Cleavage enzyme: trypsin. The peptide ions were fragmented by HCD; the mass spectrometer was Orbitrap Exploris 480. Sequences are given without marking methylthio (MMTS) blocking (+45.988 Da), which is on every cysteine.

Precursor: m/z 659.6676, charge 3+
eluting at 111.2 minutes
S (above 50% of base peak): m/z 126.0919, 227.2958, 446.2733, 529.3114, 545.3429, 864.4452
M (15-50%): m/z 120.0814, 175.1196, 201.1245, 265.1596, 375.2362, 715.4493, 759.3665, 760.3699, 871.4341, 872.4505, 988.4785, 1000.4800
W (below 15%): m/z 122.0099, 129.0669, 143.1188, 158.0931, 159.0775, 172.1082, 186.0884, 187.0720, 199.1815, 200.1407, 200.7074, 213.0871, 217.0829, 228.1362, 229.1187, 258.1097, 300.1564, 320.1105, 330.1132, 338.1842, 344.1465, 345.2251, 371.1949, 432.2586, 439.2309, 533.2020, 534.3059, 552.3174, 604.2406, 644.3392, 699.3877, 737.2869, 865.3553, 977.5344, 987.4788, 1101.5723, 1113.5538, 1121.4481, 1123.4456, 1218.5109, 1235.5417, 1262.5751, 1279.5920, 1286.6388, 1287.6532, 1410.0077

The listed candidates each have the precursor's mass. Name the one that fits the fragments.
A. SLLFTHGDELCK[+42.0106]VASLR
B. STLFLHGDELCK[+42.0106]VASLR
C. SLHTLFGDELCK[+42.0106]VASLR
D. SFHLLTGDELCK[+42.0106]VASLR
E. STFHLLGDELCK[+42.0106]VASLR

C, namely SLHTLFGDELCK[+42.0106]VASLR.

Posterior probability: 0.90
Peak annotations:
y1: 175.1196
y3: 375.2362
y4: 446.2733
y5: 545.3429
y6: 715.4493
y7: 864.4452
y8: 977.5344
b2: 201.1245
b3: 338.1842
b4: 439.2309
b5: 552.3174
b6: 699.3877
b8: 871.4341
b9: 1000.4800
b10: 1113.5538
b11: 1262.5751
y1-17: 158.0931
b5-18: 534.3059
internal-AS: 159.0775
internal-CK[+42.0106]: 320.1105
Imm-F: 120.0814
Imm-K(ac)-17: 126.0919
Imm-K(ac): 143.1188